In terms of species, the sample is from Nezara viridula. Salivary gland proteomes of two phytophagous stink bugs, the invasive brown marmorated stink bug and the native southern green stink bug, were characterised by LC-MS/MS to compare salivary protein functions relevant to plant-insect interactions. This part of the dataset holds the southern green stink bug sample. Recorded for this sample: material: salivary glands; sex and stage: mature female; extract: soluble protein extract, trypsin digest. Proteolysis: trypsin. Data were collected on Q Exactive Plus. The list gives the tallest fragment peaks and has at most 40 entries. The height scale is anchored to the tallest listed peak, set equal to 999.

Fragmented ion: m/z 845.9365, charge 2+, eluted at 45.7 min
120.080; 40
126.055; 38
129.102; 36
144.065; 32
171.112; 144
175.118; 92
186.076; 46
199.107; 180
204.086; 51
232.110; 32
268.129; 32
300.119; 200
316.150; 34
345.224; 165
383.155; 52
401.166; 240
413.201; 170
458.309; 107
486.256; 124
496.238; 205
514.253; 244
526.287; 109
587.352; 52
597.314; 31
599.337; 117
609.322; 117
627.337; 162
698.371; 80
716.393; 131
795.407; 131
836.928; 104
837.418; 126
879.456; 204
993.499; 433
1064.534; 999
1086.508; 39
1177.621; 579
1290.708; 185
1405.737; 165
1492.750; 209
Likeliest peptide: TPSDLLANYEEIGLR
Confidence: 0.99
Modifications: none | Elemental formula: C74H119N19O26 | Bonds covered: 13 of 14 | From protein: UDP-N-acetylglucosamine diphosphorylase (NEZAVI_LOCUS169, A0A9P0H0H3) | Order not shown by the fragments: G13-L14
Peak labels: a2+ 171.112, y1+ 175.118, b2+ 199.107, b3-H2O+ 268.129, int(PSD) 300.119, int(SDL) 316.150, y3+ 345.224, b4-H2O+ 383.155, b4+ 401.166, int(PSDL) 413.201, y4+ 458.309, a5+ 486.256, b5-H2O+ 496.238, b5+ 514.253, int(PSDLL) 526.287, y5+ 587.352, a6+ 599.337, b6-H2O+ 609.322, b6+ 627.337, b7+ 698.371, y6+ 716.393, y14++ 795.407, parent-H2O++ 836.928, parent-NH3++ 837.418, y7+ 879.456, y8+ 993.499, y9+ 1064.534, b10-H2O+ 1086.508, y10+ 1177.621, y11+ 1290.708, y12+ 1405.737, y13+ 1492.750